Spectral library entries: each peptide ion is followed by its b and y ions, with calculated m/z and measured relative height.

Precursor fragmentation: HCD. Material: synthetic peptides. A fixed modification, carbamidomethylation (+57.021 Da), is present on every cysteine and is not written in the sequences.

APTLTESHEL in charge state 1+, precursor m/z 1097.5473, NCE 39
    (132.102,40) (y1)
    (169.097,659) (b2)
    (270.145,999) (b3)
    (383.229,240) (b4)
    (398.203,769) (y3)
    (484.277,130) (b5)
    (485.235,310) (y4)
    (613.319,90) (b6)
    (614.278,60) (y5)
    (700.351,70) (b7)
    (715.326,130) (y6)

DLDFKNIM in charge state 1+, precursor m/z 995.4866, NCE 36
    (229.118,350) (b2)
    (344.145,999) (b3)
    (491.214,130) (b4)
    (505.280,120) (y4)
    (619.309,50) (b5)
    (652.349,40) (y5)
    (733.352,400) (b6)
    (767.376,20) (y6)
    (846.436,90) (b7)

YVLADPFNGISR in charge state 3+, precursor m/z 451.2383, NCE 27
    (175.119,30) (y1)
    (262.151,70) (y2)
    (263.139,300) (b2)
    (273.653,40) (y5^2)
    (375.235,120) (y3)
    (376.223,80) (b3)
    (395.714,130) (y7^2)
    (432.257,669) (y4)
    (447.260,50) (b4)
    (453.227,50) (y8^2)
    (545.288,80) (y10^2)
    (546.299,999) (y5)
    (562.287,320) (b5)
    (659.340,150) (b6)
    (693.368,60) (y6)
    (790.421,110) (y7)
    (806.408,70) (b7)
    (905.448,60) (y8)